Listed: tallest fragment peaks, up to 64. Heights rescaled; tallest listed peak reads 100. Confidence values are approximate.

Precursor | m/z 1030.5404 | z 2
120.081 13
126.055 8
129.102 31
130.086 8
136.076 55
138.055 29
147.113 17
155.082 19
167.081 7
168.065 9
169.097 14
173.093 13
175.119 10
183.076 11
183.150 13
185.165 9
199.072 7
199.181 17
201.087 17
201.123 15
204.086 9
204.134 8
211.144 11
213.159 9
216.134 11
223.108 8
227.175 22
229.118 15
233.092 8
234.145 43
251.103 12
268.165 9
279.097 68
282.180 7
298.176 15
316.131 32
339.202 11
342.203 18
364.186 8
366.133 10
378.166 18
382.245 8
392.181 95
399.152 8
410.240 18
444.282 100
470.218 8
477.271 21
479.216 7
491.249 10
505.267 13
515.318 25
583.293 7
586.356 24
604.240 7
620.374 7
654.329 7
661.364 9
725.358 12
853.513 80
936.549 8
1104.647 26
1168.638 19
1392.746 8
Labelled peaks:
- y1-H2O, 129.102
- y1-NH3, 130.086
- imm Y, 136.076
- y1, 147.113
- internal PG, 155.082
- internal PA, 169.097
- internal PI-CO, 183.150
- internal IV-CO, 185.165
- internal LI-CO, 199.181
- internal IS, 201.123
- internal PI, 211.144
- internal IV, 213.159
- y2-H2O, 216.134
- internal LI, 227.175
- internal DL, 229.118
- y2, 234.145
- a2, 251.103
- internal PGI, 268.165
- b2, 279.097
- internal API, 282.180
- internal PIS, 298.176
- internal PAM[+15.9949], 316.131
- internal PGIA, 339.202
- internal DLI, 342.203
- a3, 364.186
- b3, 392.181
- internal PGIAA, 410.240
- y4, 444.282
- a4, 477.271
- b4, 505.267
- y5, 515.318
- internal PAM[+15.9949]PGI, 583.293
- y6, 586.356
- y9, 853.513
- y10-CH4SO, 936.549
- y12-CH4SO, 1104.647
- y12, 1168.638
- y15-CH4SO, 1392.746
Proposed peptides: {"YDLIVSSNPAM[+15.9949]PGIAAPISK": 0.99}
Mods: oxidation on M11
Matched intensity: 78%
Taxon: Treponema denticola
Order not fixed by the main ion series: Y1-D2, V5-N8, P9-M11, P12-I14, P17-I18

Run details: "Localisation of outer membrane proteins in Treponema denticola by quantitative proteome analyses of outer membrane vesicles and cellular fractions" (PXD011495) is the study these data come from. Derived from Treponema denticola ATCC 35405. Label-free proteomics of Treponema denticola outer membrane vesicles and cellular fractions to localise outer membrane proteins and lipoproteins. Whole cell samples are compared with other fractions across replicates. Experimental condition: strain: ATCC 35405. Protease: trypsin. Which instrument? Q Exactive.